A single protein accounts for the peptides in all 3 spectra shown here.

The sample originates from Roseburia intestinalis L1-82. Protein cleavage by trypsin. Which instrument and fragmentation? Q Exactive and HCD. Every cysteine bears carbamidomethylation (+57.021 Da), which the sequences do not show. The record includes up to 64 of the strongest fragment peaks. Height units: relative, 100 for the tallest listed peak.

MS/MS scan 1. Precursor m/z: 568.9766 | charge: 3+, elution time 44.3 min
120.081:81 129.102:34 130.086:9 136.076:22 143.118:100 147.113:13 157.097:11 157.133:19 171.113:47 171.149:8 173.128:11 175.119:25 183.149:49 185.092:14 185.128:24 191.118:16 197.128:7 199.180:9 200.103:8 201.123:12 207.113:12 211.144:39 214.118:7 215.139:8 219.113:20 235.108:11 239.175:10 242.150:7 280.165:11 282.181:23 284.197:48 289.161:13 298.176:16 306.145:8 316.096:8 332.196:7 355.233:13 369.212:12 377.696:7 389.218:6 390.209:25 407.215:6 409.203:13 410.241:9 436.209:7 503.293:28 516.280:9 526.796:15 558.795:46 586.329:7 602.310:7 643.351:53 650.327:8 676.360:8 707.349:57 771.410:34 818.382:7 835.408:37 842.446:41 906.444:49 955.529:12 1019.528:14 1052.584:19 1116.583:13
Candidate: GIIAFSPLAQGM[Oxidation]LTNR 0.99
Interpreted peaks:
175.119 → y1+
289.161 → y2+
390.209 → y3+
503.293 → y4+
650.327 → y5+
707.349 → y6+
835.408 → y7+
906.444 → y8+
1019.528 → y9+
1116.583 → y10+
558.795 → y10++
602.310 → y11++
171.113 → b2+
284.197 → b3+
355.233 → b4+
586.329 → y5-CH4SO+
643.351 → y6-CH4SO+
771.410 → y7-CH4SO+
818.382 → y7-NH3+
409.203 → y7-H2O++
842.446 → y8-CH4SO+
955.529 → y9-CH4SO+
1052.584 → y10-CH4SO+
526.796 → y10-CH4SO++
143.118 → a2+
157.097 → int SP-CO
157.133 → int IA-CO
183.149 → int PL-CO
185.092 → int SP
185.128 → int IA
191.118 → int AF-CO
197.128 → int LT-H2O
200.103 → int AQ
207.113 → int FS-CO
211.144 → int PL
215.139 → int LT
219.113 → int AF
235.108 → int FS
280.165 → int SPL-H2O
282.181 → int PLA
298.176 → int SPL
306.145 → int AFS
332.196 → int IAF
369.212 → int SPLA
410.241 → int PLAQ
120.081 → immonium F

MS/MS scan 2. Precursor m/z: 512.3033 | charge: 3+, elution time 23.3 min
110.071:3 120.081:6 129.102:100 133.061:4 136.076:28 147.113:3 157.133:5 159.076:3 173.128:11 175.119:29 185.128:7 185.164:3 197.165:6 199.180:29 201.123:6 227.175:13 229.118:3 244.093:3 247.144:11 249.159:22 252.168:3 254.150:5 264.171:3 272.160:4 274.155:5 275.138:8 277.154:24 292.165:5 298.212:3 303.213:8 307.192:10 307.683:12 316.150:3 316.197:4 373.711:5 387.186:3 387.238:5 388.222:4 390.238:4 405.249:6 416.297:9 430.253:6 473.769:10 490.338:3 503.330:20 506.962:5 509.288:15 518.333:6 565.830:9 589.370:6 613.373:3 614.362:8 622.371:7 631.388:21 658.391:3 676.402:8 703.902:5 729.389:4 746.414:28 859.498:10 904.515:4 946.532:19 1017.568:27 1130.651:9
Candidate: KYLIASLDQSLKR 0.99
Interpreted peaks:
175.119 → y1+
303.213 → y2+
416.297 → y3+
503.330 → y4+
252.168 → y4++
631.388 → y5+
316.197 → y5++
746.414 → y6+
373.711 → y6++
859.498 → y7+
430.253 → y7++
946.532 → y8+
473.769 → y8++
1017.568 → y9+
509.288 → y9++
1130.651 → y10+
565.830 → y10++
622.371 → y11++
703.902 → y12++
292.165 → b2+
405.249 → b3+
518.333 → b4+
589.370 → b5+
676.402 → b6+
904.515 → b8+
613.373 → y5-H2O+
614.362 → y5-NH3+
307.192 → y5-H2O++
307.683 → y5-NH3++
729.389 → y6-NH3+
274.155 → b2-H2O+
275.138 → b2-NH3+
387.238 → b3-H2O+
388.222 → b3-NH3+
658.391 → b6-H2O+
264.171 → a2+
490.338 → a4+
157.133 → int IA-CO
159.076 → int AS
173.128 → int SL-CO
185.128 → int IA
199.180 → int LI-CO
201.123 → int SL
227.175 → int LI
229.118 → int LD
244.093 → int DQ
249.159 → int YL-CO
254.150 → int IAS-H2O
272.160 → int IAS
277.154 → int YL
298.212 → int LIA
316.150 → int SLD
387.186 → int ASLD
390.238 → int YLI
136.076 → immonium Y

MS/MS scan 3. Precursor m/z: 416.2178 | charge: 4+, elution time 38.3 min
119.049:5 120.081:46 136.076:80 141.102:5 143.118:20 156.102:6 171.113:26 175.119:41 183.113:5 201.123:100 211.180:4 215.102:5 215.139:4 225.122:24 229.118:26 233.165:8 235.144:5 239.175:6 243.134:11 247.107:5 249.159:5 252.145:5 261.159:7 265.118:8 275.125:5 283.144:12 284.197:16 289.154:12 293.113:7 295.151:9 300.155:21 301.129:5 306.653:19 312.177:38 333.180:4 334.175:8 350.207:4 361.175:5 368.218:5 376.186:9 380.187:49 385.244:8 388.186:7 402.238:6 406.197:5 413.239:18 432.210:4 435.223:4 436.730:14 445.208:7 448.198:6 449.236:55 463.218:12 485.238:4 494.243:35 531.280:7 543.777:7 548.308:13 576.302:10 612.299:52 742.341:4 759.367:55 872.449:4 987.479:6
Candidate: LGLEYVDIFYHHR 0.99
Interpreted peaks:
175.119 → y1+
312.177 → y2+
449.236 → y3+
225.122 → y3++
612.299 → y4+
306.653 → y4++
759.367 → y5+
380.187 → y5++
872.449 → y6+
436.730 → y6++
987.479 → y7+
494.243 → y7++
543.777 → y8++
171.113 → b2+
284.197 → b3+
413.239 → b4+
576.302 → b5+
295.151 → y2-NH3+
432.210 → y3-NH3+
742.341 → y5-NH3+
485.238 → y7-H2O++
143.118 → a2+
385.244 → a4+
548.308 → a5+
201.123 → int DI-CO
215.102 → int VD
215.139 → int LE-CO
229.118 → int DI
233.165 → int IF-CO
243.134 → int LE
261.159 → int IF
265.118 → int EY-CO
275.125 → int HH
293.113 → int EY
300.155 → int GLE
301.129 → int YH
376.186 → int DIF
388.186 → int LEY-H2O
406.197 → int LEY
448.198 → int FYH
463.218 → int GLEY
120.081 → immonium F
136.076 → immonium Y

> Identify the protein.
L-glyceraldehyde 3-phosphate reductase (gpr_2, C7G8F9).

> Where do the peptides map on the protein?
KYLIASLDQSLKR (113-125), LGLEYVDIFYHHR (126-138), GIIAFSPLAQGMLTNR (217-232).

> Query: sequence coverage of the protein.
42 of its 329 residues (13%).